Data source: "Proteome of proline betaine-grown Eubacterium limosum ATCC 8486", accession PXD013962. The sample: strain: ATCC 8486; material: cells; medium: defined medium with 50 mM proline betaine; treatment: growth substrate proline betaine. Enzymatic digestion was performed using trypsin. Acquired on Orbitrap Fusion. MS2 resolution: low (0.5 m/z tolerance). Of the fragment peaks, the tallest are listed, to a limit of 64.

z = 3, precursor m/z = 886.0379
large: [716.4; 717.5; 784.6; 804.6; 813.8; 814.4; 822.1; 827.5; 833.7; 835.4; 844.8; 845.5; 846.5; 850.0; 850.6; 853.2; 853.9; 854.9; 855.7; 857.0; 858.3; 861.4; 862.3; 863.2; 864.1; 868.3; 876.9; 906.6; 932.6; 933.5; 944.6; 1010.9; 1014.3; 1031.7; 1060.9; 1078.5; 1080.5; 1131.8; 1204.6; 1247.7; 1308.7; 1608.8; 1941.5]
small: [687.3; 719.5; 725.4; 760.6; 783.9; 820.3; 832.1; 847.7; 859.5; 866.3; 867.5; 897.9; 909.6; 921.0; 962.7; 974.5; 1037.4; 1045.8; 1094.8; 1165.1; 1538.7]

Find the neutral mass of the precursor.
2655.092 Da, i.e. (m/z − 1.00728) × 3.

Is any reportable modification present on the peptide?
Negative.

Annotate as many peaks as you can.
b15-H2O++ (853.9), y8 (932.6), y6 (716.4), y7 (845.5), b16++ (906.6), b15++ (863.2), y7 isotope (846.5), y7-H2O (827.5), b9 (1078.5), b11 (1308.7), y9 (1031.7), y6 isotope (717.5), y8 isotope (933.5), y11 (1247.7), b7 (820.3), b13 (1538.7), y13++ (725.4)

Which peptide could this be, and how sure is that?
EETEDDTEEETTESVSEPETIEK
Estimated confidence: 0.99
Competing matches: nothing close